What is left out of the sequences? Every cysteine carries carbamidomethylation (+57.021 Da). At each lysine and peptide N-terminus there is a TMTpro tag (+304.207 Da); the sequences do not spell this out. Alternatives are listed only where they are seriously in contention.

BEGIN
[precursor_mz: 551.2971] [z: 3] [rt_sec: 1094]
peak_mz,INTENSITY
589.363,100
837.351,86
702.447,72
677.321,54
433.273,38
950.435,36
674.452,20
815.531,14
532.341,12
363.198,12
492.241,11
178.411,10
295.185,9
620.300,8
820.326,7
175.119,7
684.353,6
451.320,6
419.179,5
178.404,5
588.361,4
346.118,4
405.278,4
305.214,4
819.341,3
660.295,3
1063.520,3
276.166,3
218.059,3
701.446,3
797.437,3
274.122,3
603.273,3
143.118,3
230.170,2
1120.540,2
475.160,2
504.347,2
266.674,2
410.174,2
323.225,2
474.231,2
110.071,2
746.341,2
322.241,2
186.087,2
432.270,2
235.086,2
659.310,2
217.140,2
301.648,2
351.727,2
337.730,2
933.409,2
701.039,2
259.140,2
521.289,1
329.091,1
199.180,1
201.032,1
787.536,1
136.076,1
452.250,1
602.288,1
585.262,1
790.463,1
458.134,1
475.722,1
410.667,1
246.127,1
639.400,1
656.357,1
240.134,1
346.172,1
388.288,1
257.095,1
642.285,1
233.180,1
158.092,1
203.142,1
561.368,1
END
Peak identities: 175.119 y1+, 276.166 y2+, 363.198 y3+, 492.241 y4+, 620.300 y5+, 677.321 y6+, 837.351 y7+, 419.179 y7++, 950.435 y8+, 475.722 y8++, 1063.520 y9+, 1120.540 y10+, 433.273 b1+, 532.341 b2+, 589.363 b3+, 702.447 b4+, 815.531 b5+, 158.092 y1-NH3+, 259.140 y2-NH3+, 346.172 y3-NH3+, 474.231 y4-H2O+, 602.288 y5-H2O+, 603.273 y5-NH3+, 301.648 y5-H2O++, 659.310 y6-H2O+, 660.295 y6-NH3+, 819.341 y7-H2O+, 820.326 y7-NH3+, 410.174 y7-H2O++, 410.667 y7-NH3++, 933.409 y8-NH3+, 405.278 a1+, 504.347 a2+, 561.368 a3+, 674.452 a4+, 787.536 a5+, 186.087 int GQ, 218.059 int CG, 246.127 int IC-CO, 274.122 int IC, 346.118 int CGQ, 475.160 int CGQE, 305.214 whole tag
Best candidate: QVGIICGQESTR - 99%
Calculated monoisotopic mass: 1650.8684 Da
Share of listed intensity explained: 86%
Protein: TGF-beta-activated kinase 1 and MAP3K7-binding protein 1 (TAB1, Q15750)
Location: 230-241
Organism: Homo sapiens
Order taken from the database: none

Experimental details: The material is from Homo sapiens. Enzymatic digestion was performed using trypsin. How were the spectra acquired? On Orbitrap Fusion Lumos, using HCD.